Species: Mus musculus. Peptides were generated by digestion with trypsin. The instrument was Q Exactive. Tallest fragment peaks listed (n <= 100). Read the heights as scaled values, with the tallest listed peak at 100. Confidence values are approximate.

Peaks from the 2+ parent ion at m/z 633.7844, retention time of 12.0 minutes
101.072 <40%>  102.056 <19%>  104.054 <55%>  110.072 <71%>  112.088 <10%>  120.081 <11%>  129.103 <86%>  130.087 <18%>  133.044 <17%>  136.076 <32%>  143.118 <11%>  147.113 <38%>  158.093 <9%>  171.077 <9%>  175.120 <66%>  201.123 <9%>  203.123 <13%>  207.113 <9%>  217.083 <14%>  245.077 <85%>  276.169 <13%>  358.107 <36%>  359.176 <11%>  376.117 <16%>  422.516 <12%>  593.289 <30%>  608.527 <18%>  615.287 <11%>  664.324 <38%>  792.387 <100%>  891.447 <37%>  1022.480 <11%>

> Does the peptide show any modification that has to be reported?
Negative.

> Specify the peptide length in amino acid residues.
11 residues in total.

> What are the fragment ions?
imm. Q at 101.072, a1 at 102.056, imm. M at 104.054, imm. R-NH3 at 112.088, y1-NH3 at 158.093, y1 at 175.120, a2 at 217.083, b2 at 245.077, y2 at 276.169, b3-H2O at 358.107, int. MVQ at 359.176, b3 at 376.117, y5 at 593.289, y6 at 664.324, y7 at 792.387, y8 at 891.447, y9 at 1022.480

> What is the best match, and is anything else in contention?
EDMVQATSETR
Certainty: 99%

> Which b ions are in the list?
b2 and b3.

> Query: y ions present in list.
y1, y2, y5, y6, y7, y8 and y9.

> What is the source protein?
Integrin alpha-2 (Itga2, Q62469), residues 230 to 240.